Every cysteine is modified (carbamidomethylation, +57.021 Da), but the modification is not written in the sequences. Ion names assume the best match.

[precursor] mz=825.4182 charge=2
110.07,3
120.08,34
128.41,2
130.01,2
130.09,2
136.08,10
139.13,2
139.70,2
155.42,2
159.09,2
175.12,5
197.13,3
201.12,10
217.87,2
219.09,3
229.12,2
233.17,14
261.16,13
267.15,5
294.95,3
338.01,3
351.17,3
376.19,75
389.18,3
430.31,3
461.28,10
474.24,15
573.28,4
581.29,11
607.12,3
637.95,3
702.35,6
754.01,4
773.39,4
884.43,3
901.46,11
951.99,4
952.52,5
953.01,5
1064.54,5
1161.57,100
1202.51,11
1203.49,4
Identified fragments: 120.08 -> F immonium | 136.08 -> Y immonium | 175.12 -> y1+ | 201.12 -> int LD-CO | 229.12 -> int LD | 233.17 -> a2+ | 261.16 -> b2+ | 376.19 -> b3+ | 389.18 -> int PYQ | 474.24 -> y4+ | 581.29 -> y10++ | 773.39 -> y7+ | 884.43 -> y8-NH3+ | 1161.57 -> y10+
Top candidate: FLDIPYQALDQGNR, 99%
Share of listed intensity explained: 72%
Protein's organism: Homo sapiens
Neutral mass: 1648.822 Da
Order taken from the database: F1-L2, P5-Q7, A8-D10, Q11-N13

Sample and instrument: In terms of species, the sample is from Homo sapiens. Acquired with HCD fragmentation.